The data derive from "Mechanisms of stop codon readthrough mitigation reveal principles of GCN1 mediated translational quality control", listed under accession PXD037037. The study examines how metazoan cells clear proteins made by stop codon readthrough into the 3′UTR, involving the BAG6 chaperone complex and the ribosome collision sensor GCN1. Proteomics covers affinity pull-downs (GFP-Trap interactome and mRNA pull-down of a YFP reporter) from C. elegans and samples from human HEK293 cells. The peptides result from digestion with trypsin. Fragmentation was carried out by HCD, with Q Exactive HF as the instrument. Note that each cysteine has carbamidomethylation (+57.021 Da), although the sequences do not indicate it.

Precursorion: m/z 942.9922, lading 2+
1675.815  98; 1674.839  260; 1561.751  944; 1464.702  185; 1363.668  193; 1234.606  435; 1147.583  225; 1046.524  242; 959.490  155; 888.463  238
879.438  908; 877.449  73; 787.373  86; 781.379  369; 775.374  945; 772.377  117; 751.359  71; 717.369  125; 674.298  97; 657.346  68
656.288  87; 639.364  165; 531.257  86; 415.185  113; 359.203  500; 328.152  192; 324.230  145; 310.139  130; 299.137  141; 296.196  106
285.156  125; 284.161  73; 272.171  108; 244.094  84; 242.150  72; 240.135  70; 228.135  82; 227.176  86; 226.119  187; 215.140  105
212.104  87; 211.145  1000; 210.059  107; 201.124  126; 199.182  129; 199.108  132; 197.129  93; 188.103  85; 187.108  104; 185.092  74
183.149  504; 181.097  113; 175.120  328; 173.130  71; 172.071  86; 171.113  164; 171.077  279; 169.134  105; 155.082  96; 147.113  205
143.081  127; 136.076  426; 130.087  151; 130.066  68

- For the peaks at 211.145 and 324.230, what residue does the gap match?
  Gap 113.085: leucine or isoleucine (L/I), residue mass 113.084.

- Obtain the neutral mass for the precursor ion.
  1883.970 Da, the result of (m/z minus 1.00728) times 2.

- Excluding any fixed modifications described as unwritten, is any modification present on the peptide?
  No, nothing to report.

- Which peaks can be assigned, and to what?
  175.120 y1 +R; 272.171 y2 +P; 359.203 y3 +S; 531.257 y5 +GD; 775.374 y7 +PF; 888.463 y8 +L; 959.490 y9 +A; 1046.524 y10 +S; 1147.583 y11 +T; 1234.606 y12 +S; 1363.668 y13 +E; 1464.702 y14 +T; 1561.751 y15 +P; 781.379 y15++; 1674.839 y16 +L; 211.145 b2 +IP; 324.230 b3 +L; 772.377 y15-H2O++; 877.449 y17-H2O++; 183.149 a2; 171.113 int(PT-CO); 181.097 int(PT-H2O); 185.092 int(SP); 199.108 int(PT); 310.139 int(PTE-H2O); 328.152 int(PTE); 415.185 int(PTES)

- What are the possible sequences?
  IPLPTESTSALPFGDSPR
Assignment confidence: 99%

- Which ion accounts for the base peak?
  m/z 211.145 = b2; the first 2 residues (IP), charge 1+.

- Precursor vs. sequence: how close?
  theoretical_mz=942.9887; error=+3.7 ppm.